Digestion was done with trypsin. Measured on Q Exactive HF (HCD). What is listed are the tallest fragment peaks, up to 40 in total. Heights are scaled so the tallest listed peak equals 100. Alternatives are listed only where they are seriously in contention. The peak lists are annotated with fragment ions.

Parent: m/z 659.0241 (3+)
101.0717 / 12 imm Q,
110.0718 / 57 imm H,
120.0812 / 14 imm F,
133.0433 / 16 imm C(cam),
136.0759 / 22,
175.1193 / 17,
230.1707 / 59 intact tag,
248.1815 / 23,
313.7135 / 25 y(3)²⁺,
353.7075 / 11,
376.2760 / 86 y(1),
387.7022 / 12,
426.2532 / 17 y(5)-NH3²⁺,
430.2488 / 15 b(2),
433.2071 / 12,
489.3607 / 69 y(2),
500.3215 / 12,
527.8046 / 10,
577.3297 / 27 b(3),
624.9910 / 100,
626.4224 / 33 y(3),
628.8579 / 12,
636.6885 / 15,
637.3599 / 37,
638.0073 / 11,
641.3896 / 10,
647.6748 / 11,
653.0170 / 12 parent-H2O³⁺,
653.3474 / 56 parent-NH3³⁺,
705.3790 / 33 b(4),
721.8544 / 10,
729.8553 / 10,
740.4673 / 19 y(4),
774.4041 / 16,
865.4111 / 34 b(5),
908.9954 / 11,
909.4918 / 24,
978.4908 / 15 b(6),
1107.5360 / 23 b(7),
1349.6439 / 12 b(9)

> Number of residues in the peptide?
Residue count: 12.

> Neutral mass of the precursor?
1974.050 Da = 3 × (m/z − 1.00728).

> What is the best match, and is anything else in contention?
(+229.16)-AEFQC(+57.02)LEQNHLK(+229.16)
P(correct): 0.99

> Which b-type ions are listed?
b2, b3, b4, b5, b6, b7 and b9.

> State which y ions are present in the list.
y1, y2, y3 and y4.

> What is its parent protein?
RB1-inducible coiled-coil protein 1 (Rb1cc1, D3ZHK4), residues 974 to 985.